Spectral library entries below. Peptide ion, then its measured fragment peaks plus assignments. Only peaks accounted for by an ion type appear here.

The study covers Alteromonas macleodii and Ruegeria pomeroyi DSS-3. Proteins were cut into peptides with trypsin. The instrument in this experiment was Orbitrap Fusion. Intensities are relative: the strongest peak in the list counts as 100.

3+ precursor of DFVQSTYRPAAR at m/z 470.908
-----
m/z 158.092, intensità 3 "y1-NH3"
m/z 175.119, intensità 16 "y1"
m/z 228.134, intensità 6 "int VQ"
m/z 235.107, intensità 100 "a2"
m/z 245.092, intensità 3 "b2-H2O"
m/z 263.102, intensità 26 "b2"
m/z 367.207, intensità 3 "y6(2+)"
m/z 397.217, intensità 3 "y4-NH3"
m/z 414.245, intensità 19 "y4"
m/z 417.732, intensità 4 "y7(2+)"
m/z 461.248, intensità 32 "y8(2+)"
m/z 516.271, intensità 10 "y9-H2O(2+)"
m/z 516.766, intensità 21 "y9-NH3(2+)"
m/z 525.277, intensità 67 "y9(2+)"
m/z 553.319, intensità 5 "y5-NH3"
m/z 565.808, intensità 2 "y10-H2O(2+)"
m/z 566.308, intensità 3 "y10-H2O(2+) iso1"
m/z 574.811, intensità 80 "y10(2+)"
m/z 716.381, intensità 5 "y6-NH3"
m/z 817.429, intensità 4 "y7-NH3"
m/z 904.461, intensità 10 "y8-NH3"
-----
ID confidence: almost certain

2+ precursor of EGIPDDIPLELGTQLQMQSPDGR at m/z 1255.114
-----
m/z 175.119, intensità 4 "y1"
m/z 183.149, intensità 4 "int IP-CO"
m/z 187.071, intensità 5 "b2"
m/z 211.145, intensità 6 "int IP"
m/z 213.087, intensità 10 "int PD"
m/z 232.140, intensità 25 "y2"
m/z 328.113, intensità 94 "int PDD"
m/z 340.186, intensità 11 "int PLE"
m/z 441.197, intensità 24 "int IPDD"
m/z 444.220, intensità 19 "y4"
m/z 453.272, intensità 7 "int IPLE"
m/z 531.252, intensità 18 "y5"
m/z 609.250, intensità 12 "b6-H2O"
m/z 627.261, intensità 16 "b6"
m/z 659.311, intensità 8 "y6"
m/z 712.354, intensità 16 "a7"
m/z 740.341, intensità 10 "b7"
m/z 780.372, intensità 4 "y14(2+)"
m/z 790.349, intensità 12 "y7"
m/z 885.444, intensità 7 "y16(2+)"
m/z 918.406, intensità 10 "y8"
m/z 1031.497, intensità 8 "y9"
m/z 1159.543, intensità 7 "y10"
m/z 1260.584, intensità 8 "y11"
m/z 1317.619, intensità 31 "y12"
m/z 1430.704, intensità 23 "y13"
m/z 1559.744, intensità 11 "y14"
m/z 1752.848, intensità 7 "y16-NH3"
m/z 1769.884, intensità 100 "y16"
m/z 1882.951, intensità 5 "y17"
-----
ID confidence: almost certain

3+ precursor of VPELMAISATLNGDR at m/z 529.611
-----
m/z 158.092, intensità 13 "y1-NH3"
m/z 169.133, intensità 12 "a2"
m/z 175.118, intensità 100 "y1"
m/z 187.143, intensità 27 "int TL-CO"
m/z 197.128, intensità 13 "b2"
m/z 201.123, intensità 11 "int IS"
m/z 215.139, intensità 18 "int TL"
m/z 227.102, intensità 27 "int PE"
m/z 273.119, intensità 11 "y2-NH3"
m/z 290.144, intensità 15 "y2"
m/z 340.186, intensità 30 "int PEL"
m/z 347.166, intensità 19 "y3"
m/z 444.183, intensità 21 "y4-NH3"
m/z 461.209, intensità 95 "y4"
m/z 542.264, intensità 28 "int PELMA"
m/z 570.292, intensità 14 "b5"
m/z 574.294, intensità 49 "y5"
m/z 631.339, intensità 12 "y12(2+)"
m/z 641.329, intensità 37 "b6"
m/z 675.340, intensità 43 "y6"
m/z 746.376, intensità 18 "y7"
m/z 815.399, intensità 24 "y8-H2O"
m/z 823.439, intensità 12 "b8-H2O"
m/z 833.413, intensità 30 "y8"
-----
ID confidence: almost certain

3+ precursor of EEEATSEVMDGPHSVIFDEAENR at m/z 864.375
-----
m/z 175.118, intensità 34 "y1"
m/z 201.086, intensità 33 "int EA"
m/z 231.097, intensità 48 "a2"
m/z 241.081, intensità 100 "b2-H2O"
m/z 259.091, intensità 44 "b2"
m/z 289.161, intensità 25 "y2"
m/z 370.124, intensità 72 "b3-H2O"
m/z 388.134, intensità 21 "b3"
m/z 441.159, intensità 25 "b4-H2O"
m/z 489.241, intensità 21 "y4"
m/z 542.207, intensità 24 "b5-H2O"
m/z 618.285, intensità 45 "y5"
m/z 733.309, intensità 20 "y6"
m/z 735.852, intensità 37 "y13(2+)"
m/z 736.353, intensità 40 "y13(2+) iso1"
m/z 793.363, intensità 22 "y14(2+)"
m/z 858.884, intensità 39 "y15(2+)"
m/z 880.374, intensità 49 "y7"
m/z 908.417, intensità 34 "y16(2+)"
m/z 993.465, intensità 57 "y8"
m/z 1016.456, intensità 42 "y18(2+)"
m/z 1066.977, intensità 38 "y19(2+)"
m/z 1092.529, intensità 18 "y9"
m/z 1093.531, intensità 22 "y9 iso1"
m/z 1102.494, intensità 20 "y20(2+)"
m/z 1179.562, intensità 50 "y10"
m/z 1413.666, intensità 18 "y12"
m/z 1716.768, intensità 17 "y15"
-----
ID confidence: almost certain